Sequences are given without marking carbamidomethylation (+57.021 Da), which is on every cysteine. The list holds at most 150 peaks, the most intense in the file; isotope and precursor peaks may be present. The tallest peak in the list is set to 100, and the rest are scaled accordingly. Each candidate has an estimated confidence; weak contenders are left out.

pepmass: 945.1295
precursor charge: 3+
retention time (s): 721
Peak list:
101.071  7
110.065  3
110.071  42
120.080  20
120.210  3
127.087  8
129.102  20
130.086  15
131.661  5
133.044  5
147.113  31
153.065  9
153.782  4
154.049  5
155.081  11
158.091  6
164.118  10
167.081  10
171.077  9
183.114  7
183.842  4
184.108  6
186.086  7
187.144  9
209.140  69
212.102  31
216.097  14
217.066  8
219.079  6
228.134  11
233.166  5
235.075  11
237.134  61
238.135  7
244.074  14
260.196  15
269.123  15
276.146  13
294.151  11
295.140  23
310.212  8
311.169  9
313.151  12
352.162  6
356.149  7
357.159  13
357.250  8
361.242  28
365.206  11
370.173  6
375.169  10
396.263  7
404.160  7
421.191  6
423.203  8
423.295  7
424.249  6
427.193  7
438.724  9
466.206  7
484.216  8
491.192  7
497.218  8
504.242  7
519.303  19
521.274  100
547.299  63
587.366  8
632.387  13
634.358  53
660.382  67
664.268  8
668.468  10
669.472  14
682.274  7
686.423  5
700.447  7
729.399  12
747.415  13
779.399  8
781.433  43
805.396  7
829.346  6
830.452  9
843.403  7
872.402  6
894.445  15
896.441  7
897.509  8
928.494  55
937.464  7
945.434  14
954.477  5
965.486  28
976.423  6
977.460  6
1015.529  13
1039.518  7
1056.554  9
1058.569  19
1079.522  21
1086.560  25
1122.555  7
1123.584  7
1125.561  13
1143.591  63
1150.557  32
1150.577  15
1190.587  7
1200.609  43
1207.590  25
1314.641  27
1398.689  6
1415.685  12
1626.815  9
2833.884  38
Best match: HVGPGVLSM[Oxidation]ANAGPNTNGSQFFICTIK
Probability correct: 0.99
Mods: oxidation on M9; Elemental formula: C123H193N35O38S2; Precursor error: -0.7 ppm; Matched intensity: 74%; Backbone bonds with an ion: 22 of 26; Observed mass: 2832.367 Da; Residues the ladder does not order: H1-V2, P4-V6, P14-N15
Peak identities: imm. Q 101.07; b2-H2O++ 110.07; imm. H 110.07; imm. F 120.08; internal-GP-CO 127.09; y1-H2O+ 129.10; y1-NH3+ 130.09; imm. C(cam) 133.04; y1+ 147.11; internal-GP 155.08; internal-AN-CO 158.09; internal-PN-CO 184.11; internal-AN 186.09; a2+ 209.14; internal-PN 212.10; internal-NT 216.10; internal-SM[Oxidation]-H2O 217.07; internal-M[Oxidation]A 219.08; internal-SM[Oxidation] 235.08; b2+ 237.13; b2+ isotope 238.14; y2+ 260.20; internal-GPN 269.12; b3-H2O+ 276.15; b3+ 294.15; internal-PNT-H2O 295.14; internal-VGPG 311.17; internal-PNT 313.15; internal-ICT-H2O 357.16; y3+ 361.24; b8-H2O++ 365.21; internal-GPNT 370.17; internal-ICT 375.17; internal-M[Oxidation]ANA 404.16; internal-FIC 421.19; internal-QFF 423.20; internal-PNTN 427.19; b9-H2O++ 438.72; internal-PNTNG 484.22; y4-NH3+ 504.24; a6+ 519.30; y4+ 521.27; b6+ 547.30; a7+ 632.39; y5+ 634.36; b7+ 660.38; b8-H2O+ 729.40; b8+ 747.42; y6+ 781.43; y14-NH3++ 805.40; b9-CH4SO+ 830.45; b9+ 894.45; y7+ 928.49; b10+ 965.49; b11-CH4SO+ 1015.53; y8-NH3+ 1039.52; y8+ 1056.55; b11+ 1079.52; y9-H2O+ 1125.56; y9+ 1143.59; b12+ 1150.58; y10+ 1200.61; b13+ 1207.59; y11+ 1314.64; y12+ 1415.69

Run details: The data also served to build spectral libraries for DIA and PRM assays of SARS-CoV-2 proteins. The peptides come from proteins digested with trypsin. Measurements were performed with Orbitrap Fusion Lumos as the instrument.